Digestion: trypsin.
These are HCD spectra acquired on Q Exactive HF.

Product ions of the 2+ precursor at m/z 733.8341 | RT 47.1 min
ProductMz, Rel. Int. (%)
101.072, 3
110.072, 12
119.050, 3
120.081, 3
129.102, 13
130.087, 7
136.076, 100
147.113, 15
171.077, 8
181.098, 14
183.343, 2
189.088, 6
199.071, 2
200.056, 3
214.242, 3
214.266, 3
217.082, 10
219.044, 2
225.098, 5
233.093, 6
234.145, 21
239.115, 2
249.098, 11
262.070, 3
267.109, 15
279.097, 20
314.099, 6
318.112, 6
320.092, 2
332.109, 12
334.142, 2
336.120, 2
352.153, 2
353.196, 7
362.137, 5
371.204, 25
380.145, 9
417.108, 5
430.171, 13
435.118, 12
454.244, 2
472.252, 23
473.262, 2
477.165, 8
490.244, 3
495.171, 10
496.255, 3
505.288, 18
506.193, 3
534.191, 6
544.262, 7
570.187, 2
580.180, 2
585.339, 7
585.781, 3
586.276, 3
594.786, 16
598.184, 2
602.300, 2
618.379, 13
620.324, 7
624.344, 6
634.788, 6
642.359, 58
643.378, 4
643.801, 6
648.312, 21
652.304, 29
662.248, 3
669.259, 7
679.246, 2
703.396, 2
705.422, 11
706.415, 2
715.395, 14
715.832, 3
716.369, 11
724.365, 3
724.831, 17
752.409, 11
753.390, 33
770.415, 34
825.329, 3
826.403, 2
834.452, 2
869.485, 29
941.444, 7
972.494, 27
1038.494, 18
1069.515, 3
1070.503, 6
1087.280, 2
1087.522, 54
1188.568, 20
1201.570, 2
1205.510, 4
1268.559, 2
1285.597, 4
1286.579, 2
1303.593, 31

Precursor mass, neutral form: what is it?
M = (m/z − 1.00728) × 2 = 1465.654 Da.

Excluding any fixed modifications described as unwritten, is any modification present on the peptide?
Yes, record deamidation on N2.

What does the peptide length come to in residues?
Length: 13 residues.

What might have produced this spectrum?
1. YN(deam)TDCVQGLTHSK - very high, 99%

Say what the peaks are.
101.072: Imm-Q | 110.072: Imm-H | 129.102: y1-H2O | 130.087: y1-NH3 | 136.076: Imm-Y | 147.113: y1 | 189.088: internal N(deam)T-CO | 199.071: internal N(deam)T-H2O | 217.082: internal N(deam)T | 219.044: internal DC | 225.098: internal HS | 234.145: y2 | 239.115: internal TH | 262.070: b2-NH3 | 279.097: b2 | 314.099: internal N(deam)TD-H2O | 318.112: internal DCV | 320.092: internal TDC | 332.109: internal N(deam)TD | 352.153: a3 | 353.196: y3-H2O | 362.137: b3-H2O | 371.204: y3 | 380.145: b3 | 435.118: internal N(deam)TDC | 454.244: y4-H2O | 472.252: y4 | 477.165: b4-H2O | 495.171: b4 | 544.262: y10++ | 570.187: a5 | 585.339: y5 | 585.781: y11-H2O++ | 586.276: y11-NH3++ | 594.786: y11++ | 598.184: b5 | 624.344: y6-H2O | 642.359: y6 | 652.304: y12++ | 679.246: b6-H2O | 724.831: precursor-H2O++ | 752.409: y7-H2O | 753.390: y7-NH3 | 770.415: y7 | 869.485: y8 | 972.494: y9 | 1069.515: y10-H2O | 1070.503: y10-NH3 | 1087.522: y10 | 1188.568: y11 | 1285.597: y12-H2O | 1286.579: y12-NH3 | 1303.593: y12

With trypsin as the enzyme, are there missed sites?
None.

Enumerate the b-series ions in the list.
b2, b3, b4 and b5.

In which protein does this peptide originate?
Sodium/potassium-transporting ATPase subunit alpha-3 (Atp1a3, Q6PIC6), residues 45 to 57.

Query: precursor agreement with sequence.
Calculated m/z: 733.8326; error: +2.0 ppm.